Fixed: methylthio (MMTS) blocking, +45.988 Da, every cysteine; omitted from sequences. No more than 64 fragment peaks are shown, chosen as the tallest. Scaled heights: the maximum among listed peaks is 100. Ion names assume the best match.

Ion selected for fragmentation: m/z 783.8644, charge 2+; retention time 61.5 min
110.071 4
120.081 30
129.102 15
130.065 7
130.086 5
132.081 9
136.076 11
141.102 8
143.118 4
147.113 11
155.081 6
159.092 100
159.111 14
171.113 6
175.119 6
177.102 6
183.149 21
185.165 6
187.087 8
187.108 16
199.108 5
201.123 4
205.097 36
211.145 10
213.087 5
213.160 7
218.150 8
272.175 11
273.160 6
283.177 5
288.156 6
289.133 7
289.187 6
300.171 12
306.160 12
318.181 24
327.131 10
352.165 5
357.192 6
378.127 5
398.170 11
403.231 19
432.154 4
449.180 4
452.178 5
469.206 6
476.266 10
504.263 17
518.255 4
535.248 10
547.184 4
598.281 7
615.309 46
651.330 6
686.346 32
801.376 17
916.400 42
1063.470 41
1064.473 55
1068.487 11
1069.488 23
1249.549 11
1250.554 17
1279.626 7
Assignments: 147.113 -> y1 +K | 218.150 -> y2 +A | 289.187 -> y3 +A | 403.231 -> y4 +N | 518.255 -> y5 +D | 615.309 -> y6 +P | 686.346 -> y7 +A | 801.376 -> y8 +D | 916.400 -> y9 +D | 1063.470 -> y10 +F | 1249.549 -> y11 +W | 205.097 -> b2 +FG | 318.181 -> b3 +L | 504.263 -> b4 +W | 651.330 -> b5 +F | 129.102 -> y1-H2O | 130.086 -> y1-NH3 | 201.123 -> y2-NH3 | 598.281 -> y6-NH3 | 187.087 -> b2-H2O | 300.171 -> b3-H2O | 177.102 -> a2 | 476.266 -> a4 | 143.118 -> internal GL-CO | 171.113 -> internal GL | 213.087 -> internal PD | 327.131 -> internal PDN | 357.192 -> internal GLW | 378.127 -> internal FDD | 398.170 -> internal APDN | 449.180 -> internal WFD | 469.206 -> internal PDNAA | 120.081 -> F immonium | 159.092 -> W immonium | 1250.554 -> y11 M+1
Candidates:
1. FGLWFDDAPDNAAK (very high)
Chemical formula: C73H99N17O22 | Precursor mass error: -0.5 ppm | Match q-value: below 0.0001 | Organism: Diaphorina citri | Residues whose order the peaks leave open: F1-G2

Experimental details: The material is from Diaphorina citri. Proteolysis was carried out with trypsin. The data come from Q Exactive.